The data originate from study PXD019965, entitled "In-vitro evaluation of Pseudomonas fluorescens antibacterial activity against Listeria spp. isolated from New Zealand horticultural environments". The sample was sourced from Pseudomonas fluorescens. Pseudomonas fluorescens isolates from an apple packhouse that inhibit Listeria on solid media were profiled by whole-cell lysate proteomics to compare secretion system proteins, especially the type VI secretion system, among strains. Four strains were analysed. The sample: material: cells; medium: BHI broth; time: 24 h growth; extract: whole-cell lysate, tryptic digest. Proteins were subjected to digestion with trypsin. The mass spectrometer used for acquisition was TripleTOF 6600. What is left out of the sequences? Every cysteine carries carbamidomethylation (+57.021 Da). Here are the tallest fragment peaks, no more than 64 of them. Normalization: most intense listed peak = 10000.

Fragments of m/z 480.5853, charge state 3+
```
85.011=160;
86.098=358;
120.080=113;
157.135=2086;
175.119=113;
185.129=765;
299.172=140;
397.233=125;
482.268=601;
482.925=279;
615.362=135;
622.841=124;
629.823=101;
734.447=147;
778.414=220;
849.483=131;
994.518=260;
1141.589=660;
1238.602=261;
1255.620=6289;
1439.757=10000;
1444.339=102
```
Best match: ALNFSDLFNSRR (confidence 90%)
Modified residues: none
Calculated monoisotopic mass: 1438.7317 Da
Error: +1.6 ppm
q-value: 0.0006
Source protein: Methionyl-tRNA formyltransferase (fmt, Q3KKE6)
Protein positions: 292-303
Stretches of unproven order: A1-L2, S5-R11
Assignments: imm. L/I (86.098), imm. F (120.080), a2 (157.135), y1 (175.119), b2 (185.129), b3 (299.172), y8 (994.518), y10-NH3 (1238.602), y10 (1255.620)